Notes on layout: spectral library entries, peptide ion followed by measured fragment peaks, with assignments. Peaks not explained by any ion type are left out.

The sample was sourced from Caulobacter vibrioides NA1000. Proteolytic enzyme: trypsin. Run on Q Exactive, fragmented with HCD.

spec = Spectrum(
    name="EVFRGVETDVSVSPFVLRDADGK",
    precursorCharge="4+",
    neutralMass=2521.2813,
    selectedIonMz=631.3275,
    x=[187.107, 201.123, 204.134, 217.082, 217.133, 229.118, 245.128, 274.139, 390.197, 510.778, 559.303, 571.295, 589.309, 593.814, 602.818, 652.353, 670.367, 686.868, 688.376, 695.870, 745.406, 774.412, 799.405, 802.917, 817.419, 873.480, 900.459, 918.465, 1015.482, 1020.552, 1033.495, 1117.604, 1187.597, 1201.583, 1204.628],
    y=[0.382, 0.478, 0.541, 0.175, 0.112, 0.100, 0.093, 0.105, 0.185, 0.094, 0.906, 0.301, 0.090, 0.092, 0.923, 0.323, 0.545, 0.056, 0.133, 1.000, 0.256, 0.172, 0.368, 0.135, 0.353, 0.222, 0.093, 0.056, 0.448, 0.179, 0.865, 0.412, 0.173, 0.111, 0.237],
    annotation=["y2-NH3", "a2", "y2", "TD internal", "PF-CO internal", "b2", "PF internal", "SVS internal", "y4", "y9^2", "y10^2", "b5-H2O", "b5", "y11-H2O^2", "y11^2", "y12^2", "b6-H2O", "y13-H2O^2", "b6", "y13^2", "y14^2", "y7", "b7-H2O", "y15^2", "b7", "y8", "b8-H2O", "b8", "b9-H2O", "y9", "b9", "y10", "y11-NH3", "b11-H2O", "y11"]
)
Posterior probability: 0.99

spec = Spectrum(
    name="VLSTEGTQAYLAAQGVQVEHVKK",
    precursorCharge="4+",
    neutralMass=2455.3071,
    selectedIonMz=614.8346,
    x=[185.165, 200.102, 207.112, 213.160, 235.106, 249.158, 275.207, 277.153, 348.189, 511.330, 567.820, 576.322, 611.848, 640.374, 647.368, 670.344, 703.909, 785.441, 798.386, 816.406, 820.960, 821.462, 867.506, 869.433, 887.447, 964.013, 1023.593, 1222.681, 1293.707],
    y=[0.565, 0.111, 0.097, 0.305, 0.102, 0.129, 0.178, 0.117, 0.104, 0.202, 0.222, 0.114, 0.514, 0.185, 1.000, 0.154, 0.634, 0.467, 0.099, 0.183, 0.286, 0.394, 0.324, 0.204, 0.273, 0.139, 0.476, 0.122, 0.120],
    annotation=["a2", "QA internal", "AY-CO internal", "b2", "AY internal", "YL-CO internal", "y2", "YL internal", "AYL internal", "y4", "y10-NH3^2", "y10^2", "y11^2", "y5", "y12^2", "b7-H2O", "y13^2", "y14^2", "b8-H2O", "b8", "y15^2", "y15^2+i", "y7", "b9-H2O", "b9", "y18^2", "y9", "y11", "y12"]
)
Posterior probability: 0.99

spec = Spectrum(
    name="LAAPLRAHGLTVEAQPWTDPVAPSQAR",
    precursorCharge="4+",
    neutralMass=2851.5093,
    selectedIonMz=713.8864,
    x=[197.129, 256.145, 268.165, 279.653, 284.139, 385.189, 403.163, 413.232, 461.249, 500.214, 542.324, 551.330, 558.300, 629.337, 662.834, 665.386, 700.903, 728.403, 756.425, 764.935, 825.459, 830.495, 876.446, 940.483, 1000.608, 1014.549, 1041.532, 1528.865, 1529.876],
    y=[0.115, 0.182, 0.107, 0.106, 0.174, 0.032, 0.048, 0.170, 0.033, 0.258, 0.068, 0.097, 0.644, 0.539, 0.053, 0.268, 0.275, 0.146, 0.073, 0.578, 1.000, 0.073, 0.063, 0.220, 0.031, 0.097, 0.263, 0.107, 0.137],
    annotation=["PV internal", "PW-CO internal", "PVA internal", "y5^2", "PW internal", "PWT internal", "WTD internal", "y8^2", "y4", "PWTD internal", "b11-H2O^2", "b11^2", "y5", "y6", "y12^2", "b13^2", "b14^2", "y7", "b15-NH3^2", "b15^2", "y8", "b8", "y16^2", "y9", "b10", "b19^2", "y10", "b15", "b15+i"]
)
Posterior probability: 0.99